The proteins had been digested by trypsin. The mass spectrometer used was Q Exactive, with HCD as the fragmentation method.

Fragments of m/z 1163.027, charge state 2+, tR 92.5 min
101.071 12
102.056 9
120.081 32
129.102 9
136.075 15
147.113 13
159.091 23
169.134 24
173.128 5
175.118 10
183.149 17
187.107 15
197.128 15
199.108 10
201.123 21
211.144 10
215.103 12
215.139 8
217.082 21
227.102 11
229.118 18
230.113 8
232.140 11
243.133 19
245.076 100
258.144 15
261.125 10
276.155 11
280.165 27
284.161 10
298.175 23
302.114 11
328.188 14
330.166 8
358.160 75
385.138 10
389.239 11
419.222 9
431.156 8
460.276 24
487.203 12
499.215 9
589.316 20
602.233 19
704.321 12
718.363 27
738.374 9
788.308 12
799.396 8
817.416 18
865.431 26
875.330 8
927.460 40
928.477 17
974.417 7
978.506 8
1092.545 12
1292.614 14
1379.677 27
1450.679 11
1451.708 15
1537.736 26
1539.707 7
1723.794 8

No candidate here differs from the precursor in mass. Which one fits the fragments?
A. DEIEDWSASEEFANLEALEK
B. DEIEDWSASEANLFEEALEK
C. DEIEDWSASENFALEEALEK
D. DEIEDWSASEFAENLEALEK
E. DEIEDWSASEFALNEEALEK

The answer is B.

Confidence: near certain
Peak identities:
102.056: immonium E
120.081: immonium F
129.102: y(1)-H2O
147.113: y(1)
159.091: immonium W
215.139: internal EI-CO
217.082: a(2)
243.133: internal EI
245.076: b(2)
258.144: y(2)-H2O
276.155: y(2)
302.114: internal DW
330.166: a(3)
358.160: b(3)
389.239: y(3)
431.156: internal EDW
460.276: y(4)
487.203: b(4)
589.316: y(5)
602.233: b(5)
718.363: y(6)
788.308: b(6)
865.431: y(7)
875.330: b(7)
978.506: y(8)
1092.545: y(9)
1292.614: y(11)
1379.677: y(12)
1450.679: y(13)
1537.736: y(14)
1723.794: y(15)